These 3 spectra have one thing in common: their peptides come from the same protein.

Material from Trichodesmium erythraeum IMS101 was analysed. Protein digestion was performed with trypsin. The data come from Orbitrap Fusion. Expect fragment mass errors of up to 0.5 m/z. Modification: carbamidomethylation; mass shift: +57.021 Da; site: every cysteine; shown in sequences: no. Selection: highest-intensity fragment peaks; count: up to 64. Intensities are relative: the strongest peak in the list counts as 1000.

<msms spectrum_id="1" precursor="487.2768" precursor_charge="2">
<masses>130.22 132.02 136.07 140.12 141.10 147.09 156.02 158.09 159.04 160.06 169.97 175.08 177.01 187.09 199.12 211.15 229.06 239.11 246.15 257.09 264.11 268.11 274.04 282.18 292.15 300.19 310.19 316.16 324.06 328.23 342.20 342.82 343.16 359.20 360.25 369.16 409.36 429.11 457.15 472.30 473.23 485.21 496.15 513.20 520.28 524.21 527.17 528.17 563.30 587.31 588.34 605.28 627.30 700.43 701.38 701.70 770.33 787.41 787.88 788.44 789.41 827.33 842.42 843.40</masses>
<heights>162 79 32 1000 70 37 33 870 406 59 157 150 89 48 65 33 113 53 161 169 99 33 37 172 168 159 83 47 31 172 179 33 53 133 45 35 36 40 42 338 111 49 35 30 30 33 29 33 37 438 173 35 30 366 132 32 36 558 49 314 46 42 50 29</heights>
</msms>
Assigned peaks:
- 175.08: y1 +R
- 246.15: y2 +A
- 472.30: y4 +LL
- 587.31: y5 +D
- 700.43: y6 +L
- 787.41: y7 +S
- 274.04: b2 +WS
- 158.09: y1-NH3
- 229.06: y2-NH3
- 342.20: y3-NH3
- 257.09: b2-NH3
- 369.16: b3-H2O
- 359.20: y3 or a3
- 473.23: y4 13C
- 588.34: y5 13C
- 701.38: y6 13C
Likeliest peptide: WSLDLLAR, probability 0.99

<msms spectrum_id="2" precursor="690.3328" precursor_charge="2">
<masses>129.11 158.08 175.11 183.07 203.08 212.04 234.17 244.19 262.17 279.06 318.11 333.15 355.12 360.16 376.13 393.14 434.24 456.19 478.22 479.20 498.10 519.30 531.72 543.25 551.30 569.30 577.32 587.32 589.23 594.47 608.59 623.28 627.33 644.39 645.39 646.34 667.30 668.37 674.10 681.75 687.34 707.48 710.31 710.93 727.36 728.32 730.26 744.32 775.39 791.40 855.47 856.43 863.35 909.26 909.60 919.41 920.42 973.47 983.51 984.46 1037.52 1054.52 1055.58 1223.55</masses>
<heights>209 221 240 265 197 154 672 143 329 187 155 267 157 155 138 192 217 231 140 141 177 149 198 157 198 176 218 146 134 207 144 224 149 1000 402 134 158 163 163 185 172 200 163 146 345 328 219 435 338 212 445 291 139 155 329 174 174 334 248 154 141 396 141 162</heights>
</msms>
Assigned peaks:
- 175.11: y1 +R
- 434.24: y3 +VC
- 644.39: y5 +PL
- 791.40: y6 +M(+15.99)
- 919.41: y7 +Q
- 262.17: b2 +NF
- 333.15: b3 +A
- 589.23: b5 +QQ
- 158.08: y1-NH3
- 318.11: y2-NH3
- 627.33: y5-NH3
- 244.19: b2-H2O
- 234.17: a2
- 645.39: y5 13C
Likeliest peptide: NFAQQM(+15.99)PLVCR, probability 0.99

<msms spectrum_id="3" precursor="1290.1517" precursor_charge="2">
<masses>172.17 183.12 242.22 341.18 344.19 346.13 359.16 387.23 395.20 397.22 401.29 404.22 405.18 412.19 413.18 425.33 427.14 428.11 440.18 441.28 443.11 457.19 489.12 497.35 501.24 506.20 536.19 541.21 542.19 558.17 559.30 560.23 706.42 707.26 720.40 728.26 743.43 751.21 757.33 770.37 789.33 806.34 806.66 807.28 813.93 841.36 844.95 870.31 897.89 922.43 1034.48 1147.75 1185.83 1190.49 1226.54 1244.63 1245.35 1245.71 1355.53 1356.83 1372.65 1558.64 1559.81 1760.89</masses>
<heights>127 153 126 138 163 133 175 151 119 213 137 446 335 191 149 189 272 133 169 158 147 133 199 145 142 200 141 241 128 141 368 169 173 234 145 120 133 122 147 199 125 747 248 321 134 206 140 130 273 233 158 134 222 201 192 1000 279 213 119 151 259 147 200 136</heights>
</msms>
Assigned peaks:
- 404.22: y3 +QTR
- 806.34: y7
- 1034.48: y9 +ID
- 1244.63: y11 +PL
- 1372.65: y12 +Q
- 1558.64: y13 +W
- 1760.89: y15 +TT
- 559.30: b5
- 706.42: b6 +F
- 387.23: y3-NH3
- 501.24: y4-H2O
- 789.33: y7-NH3
- 183.12: b2-H2O
- 412.19: b4-H2O
- 541.21: b5-H2O
- 1190.49: b10-NH3
- 560.23: b5 13C
Likeliest peptide: SITQEFITTWQPLIDSSIDQTR, probability 0.99

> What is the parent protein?
Protein splicing site (Tery_1543, Q115K1).